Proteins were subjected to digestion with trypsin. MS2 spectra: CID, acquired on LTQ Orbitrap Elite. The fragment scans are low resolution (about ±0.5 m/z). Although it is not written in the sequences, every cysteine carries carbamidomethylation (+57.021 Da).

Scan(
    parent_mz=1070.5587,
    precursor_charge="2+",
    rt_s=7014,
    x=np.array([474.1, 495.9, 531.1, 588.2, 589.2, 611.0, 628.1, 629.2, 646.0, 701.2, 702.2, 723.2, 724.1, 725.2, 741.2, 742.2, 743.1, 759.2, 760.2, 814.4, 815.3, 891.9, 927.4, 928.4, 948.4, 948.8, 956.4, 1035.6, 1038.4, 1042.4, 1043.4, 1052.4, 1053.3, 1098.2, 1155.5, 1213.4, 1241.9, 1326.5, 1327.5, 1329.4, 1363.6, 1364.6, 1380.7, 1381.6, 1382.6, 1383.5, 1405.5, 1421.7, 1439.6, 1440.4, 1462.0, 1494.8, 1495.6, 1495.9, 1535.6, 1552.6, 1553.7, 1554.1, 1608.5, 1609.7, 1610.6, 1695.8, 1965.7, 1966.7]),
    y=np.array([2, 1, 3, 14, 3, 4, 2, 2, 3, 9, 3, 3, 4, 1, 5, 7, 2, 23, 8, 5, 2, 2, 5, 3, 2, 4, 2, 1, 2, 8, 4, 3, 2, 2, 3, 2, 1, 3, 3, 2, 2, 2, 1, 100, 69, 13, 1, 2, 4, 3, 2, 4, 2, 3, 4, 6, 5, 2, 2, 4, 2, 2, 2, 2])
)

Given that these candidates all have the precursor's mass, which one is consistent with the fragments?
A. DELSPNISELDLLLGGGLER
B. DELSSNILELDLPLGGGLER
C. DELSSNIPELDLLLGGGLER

Candidate C: DELSSNIPELDLLLGGGLER.

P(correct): 0.99
Peaks accounted for:
mz,ion
1381.6,y13
1382.6,y13 isotope
759.2,b7
588.2,y6
701.2,y7
1042.4,y10
760.2,b7 isotope
742.2,b7-NH3
1552.6,b14
1553.7,b14 isotope
741.2,b7-H2O
814.4,y8
927.4,y9
1609.7,b15
1494.8,y14
1439.6,b13
1535.6,b14-NH3
1043.4,y10 isotope
702.2,y7 isotope
1440.4,b13 isotope
1155.5,y11
1326.5,b12
531.1,y5
589.2,y6 isotope
1327.5,b12 isotope
646.0,b6
928.4,y9 isotope
891.9,y17^2
948.4,y18^2
628.1,b6-H2O
1610.6,b15 isotope
1695.8,y16
815.3,y8 isotope
1495.6,y14 isotope
474.1,y4
1213.4,b11
743.1,b7-NH3 isotope
1363.6,y13-H2O